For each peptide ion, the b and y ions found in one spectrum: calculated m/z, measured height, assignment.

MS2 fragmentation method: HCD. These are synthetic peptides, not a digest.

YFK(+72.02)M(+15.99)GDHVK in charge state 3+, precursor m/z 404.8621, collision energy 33
147.113;941 [y1]
192.124;113 [y3++]
246.181;527 [y2]
278.148;105 [y5++]
311.139;120 [b2]
383.240;554 [y3]
451.724;305 [y7++]
498.267;113 [y4]
511.255;210 [b3]
525.258;103 [y8++]
555.289;1000 [y5]
702.324;685 [y6]
902.440;106 [y7]

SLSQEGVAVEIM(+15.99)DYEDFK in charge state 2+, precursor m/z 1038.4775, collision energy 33
147.113;189 [y1]
201.123;566 [b2]
288.155;155 [b3]
294.181;493 [y2]
409.208;346 [y3]
538.251;287 [y4]
545.257;146 [b5]
602.278;109 [b6]
701.314;592 [y5]
816.341;381 [y6]
963.376;334 [y7]
1076.460;372 [y8]
1205.503;843 [y9]
1304.572;562 [y10]
1375.609;1000 [y11]
1474.677;144 [y12]
1531.698;334 [y13]
1660.741;155 [y14]

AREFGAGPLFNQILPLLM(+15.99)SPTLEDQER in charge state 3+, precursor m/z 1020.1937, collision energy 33
175.119;213 [y1]
304.162;74 [y2]
393.698;89 [b8++]
432.220;311 [y3]
450.240;111 [b9++]
494.241;48 [y8++]
523.775;93 [b10++]
547.247;141 [y4]
561.278;61 [b5]
580.796;153 [b11++]
632.315;143 [b6]
644.825;688 [b12++]
676.290;132 [y5]
689.337;303 [b7]
701.367;240 [b13++]
772.885;389 [y13++]
789.374;96 [y6]
829.427;71 [y14++]
890.421;76 [y7]
899.473;698 [b9]
987.474;808 [y8]
1046.542;318 [b10]
1074.506;783 [y9]
1160.585;294 [b11]
1221.542;499 [y10]
1288.643;442 [b12]
1334.626;199 [y11]
1401.727;295 [b13]
1514.811;755 [b14]
1544.762;1000 [y13]
1657.847;116 [y14]

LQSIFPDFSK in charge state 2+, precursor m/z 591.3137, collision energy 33
147.113;99 [y1]
234.145;106 [y2]
242.150;412 [b2]
329.182;157 [b3]
370.684;14 [y6++]
381.213;267 [y3]
496.240;62 [y4]
593.293;1000 [y5]
740.361;506 [y6]
853.445;112 [y7]
940.477;757 [y8]

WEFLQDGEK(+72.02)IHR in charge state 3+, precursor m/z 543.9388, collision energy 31
156.593;46 [y2++]
175.119;677 [y1]
312.178;621 [y2]
313.193;148 [y4++]
316.129;485 [b2]
377.714;36 [y5++]
406.225;729 [y6++]
425.262;484 [y3]
463.198;70 [b3]
463.738;116 [y7++]
527.767;348 [y8++]
576.282;30 [b4]
584.309;431 [y9++]
625.378;294 [y4]
657.844;163 [y10++]
704.340;58 [b5]
722.365;98 [y11++]
728.349;7 [b11++]
754.421;114 [y5]
811.442;1000 [y6]
819.367;35 [b6]
926.469;505 [y7]
1005.431;12 [b8]
1054.528;255 [y8]
1167.612;43 [y9]
1314.680;5 [y10]

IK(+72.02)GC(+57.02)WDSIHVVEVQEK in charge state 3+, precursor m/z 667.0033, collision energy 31
147.113;623 [y1]
276.155;419 [y2]
314.207;1000 [b2]
366.200;14 [y6++]
371.229;176 [b3]
404.214;221 [y3]
484.264;439 [y8++]
503.282;521 [y4]
531.260;33 [b4]
584.322;109 [y10++]
632.325;374 [y5]
641.836;148 [y11++]
731.393;821 [y6]
734.875;233 [y12++]
830.462;444 [y7]
832.366;11 [b6]
843.401;98 [y14++]
967.521;472 [y8]
1032.482;12 [b8]
1080.605;55 [y9]
1167.637;61 [y10]
1282.664;121 [y11]
1468.743;142 [y12]

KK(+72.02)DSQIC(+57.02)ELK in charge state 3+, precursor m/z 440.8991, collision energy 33
147.113;1000 [y1]
260.197;444 [y2]
329.218;110 [b2]
389.239;112 [y3]
444.245;222 [b3]
659.336;262 [b5]